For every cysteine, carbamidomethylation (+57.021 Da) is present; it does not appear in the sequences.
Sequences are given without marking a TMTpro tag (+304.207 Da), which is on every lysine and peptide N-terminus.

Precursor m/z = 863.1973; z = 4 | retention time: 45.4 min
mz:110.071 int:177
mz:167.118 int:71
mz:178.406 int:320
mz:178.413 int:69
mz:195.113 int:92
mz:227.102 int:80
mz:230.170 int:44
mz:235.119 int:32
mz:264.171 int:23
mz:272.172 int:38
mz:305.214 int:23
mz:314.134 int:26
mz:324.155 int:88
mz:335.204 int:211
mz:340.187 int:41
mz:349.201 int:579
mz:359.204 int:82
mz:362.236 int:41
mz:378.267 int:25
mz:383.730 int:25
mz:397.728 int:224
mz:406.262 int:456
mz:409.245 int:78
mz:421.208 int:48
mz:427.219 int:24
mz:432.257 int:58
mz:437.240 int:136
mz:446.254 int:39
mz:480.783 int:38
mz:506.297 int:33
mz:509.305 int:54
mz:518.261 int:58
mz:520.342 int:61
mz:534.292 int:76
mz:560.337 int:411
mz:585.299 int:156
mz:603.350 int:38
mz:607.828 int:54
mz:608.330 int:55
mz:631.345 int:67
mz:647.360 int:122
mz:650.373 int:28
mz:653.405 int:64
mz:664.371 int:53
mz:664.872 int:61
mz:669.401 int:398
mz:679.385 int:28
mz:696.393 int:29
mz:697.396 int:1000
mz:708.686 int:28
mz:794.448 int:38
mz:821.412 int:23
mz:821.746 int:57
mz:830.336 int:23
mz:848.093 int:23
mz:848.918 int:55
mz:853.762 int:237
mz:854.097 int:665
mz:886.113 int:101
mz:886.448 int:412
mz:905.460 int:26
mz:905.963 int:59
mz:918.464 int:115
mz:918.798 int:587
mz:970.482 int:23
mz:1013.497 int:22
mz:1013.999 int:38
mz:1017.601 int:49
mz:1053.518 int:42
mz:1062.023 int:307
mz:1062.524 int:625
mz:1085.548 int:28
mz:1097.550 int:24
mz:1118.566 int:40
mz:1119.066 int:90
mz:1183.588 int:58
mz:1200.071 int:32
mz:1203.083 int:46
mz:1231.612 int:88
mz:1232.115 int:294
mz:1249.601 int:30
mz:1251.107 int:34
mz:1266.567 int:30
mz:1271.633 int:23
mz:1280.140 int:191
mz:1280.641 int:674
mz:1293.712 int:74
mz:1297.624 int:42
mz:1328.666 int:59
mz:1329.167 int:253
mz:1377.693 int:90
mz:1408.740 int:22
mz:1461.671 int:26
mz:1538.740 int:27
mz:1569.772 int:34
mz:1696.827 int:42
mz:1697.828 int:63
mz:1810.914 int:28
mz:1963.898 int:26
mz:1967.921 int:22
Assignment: TPGHPPPPEIPSELGACDFEKPESPR - 0.99
Chemical formula: C141[13C]14H239N35[15N]4O47S
Theoretical neutral mass: 3448.7582 Da
Matched intensity: 66%
Bond coverage: 17 of 25
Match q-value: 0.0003
Protein: Golgi-specific brefeldin A-resistance guanine nucleotide exchange factor 1 (GBF1, Q92538)
Position in protein: 1751-1776
Neutral mass: 3448.760 Da
Order not fixed by the main ion series: P2-G3, P8-E9, S12-E13, G15-C17, F19-E20, P22-E23, P25-R26
Labelled peaks: 110.071 imm(H) | 167.118 int. PP-CO | 195.113 int. PP | 227.102 int. PE | 235.119 int. HP | 272.172 y2 | 305.214 tag ion | 314.134 int. PSE | 324.155 int. PPE | 340.187 int. PEI | 349.201 b4++ | 359.204 y3 | 378.267 a1 | 397.728 b5++ | 406.262 b1 | 421.208 int. PPPE | 427.219 int. EIPS | 437.240 int. PPEI | 446.254 b6++ | 509.305 y6++ | 518.261 int. PPPPE | 534.292 int. PPPEI | 560.337 b3 | 585.299 y5 | 607.828 b9++ | 608.330 b9++ 13C | 631.345 int. PPPPEI | 647.360 y8++ | 664.371 b10++ | 664.872 b10++ 13C | 669.401 a4 | 679.385 b4-H2O | 697.396 b4 | 794.448 b5 | 821.412 y19+++ | 821.746 y19+++ 13C | 848.918 y12++ | 853.762 y20+++ | 854.097 y20+++ 13C | 886.113 y21+++ | 905.460 y13++ | 918.464 y22+++ | 1013.497 y15++ | 1013.999 y15++ 13C | 1017.601 y6 | 1053.518 y16-NH3++ | 1062.023 y16++ | 1062.524 y16++ 13C | 1118.566 y17++ | 1119.066 y17++ 13C | 1231.612 y19++ | 1271.633 y20-NH3++ | 1280.140 y20++ | 1293.712 y8 | 1328.666 y21++ | 1408.740 y9 | 1696.827 y12 | 1697.828 y12 13C

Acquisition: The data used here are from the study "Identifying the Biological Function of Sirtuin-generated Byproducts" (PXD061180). Species of origin: Homo sapiens. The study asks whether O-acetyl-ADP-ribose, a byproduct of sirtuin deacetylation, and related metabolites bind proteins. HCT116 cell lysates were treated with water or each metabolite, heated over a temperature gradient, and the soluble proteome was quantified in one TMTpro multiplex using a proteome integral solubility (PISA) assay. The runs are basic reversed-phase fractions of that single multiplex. Recorded for this sample: strain: HCT116; material: cell lysate; extract: soluble fraction after 48-58 °C heat gradient; multiplexed treatments: water control, O-acetyl-ADP-ribose, ADP-ribose, nicotinamide, NAD, AMP (1 mM each). Protease used: trypsin. MS2 spectra: HCD, acquired on Orbitrap Fusion Lumos.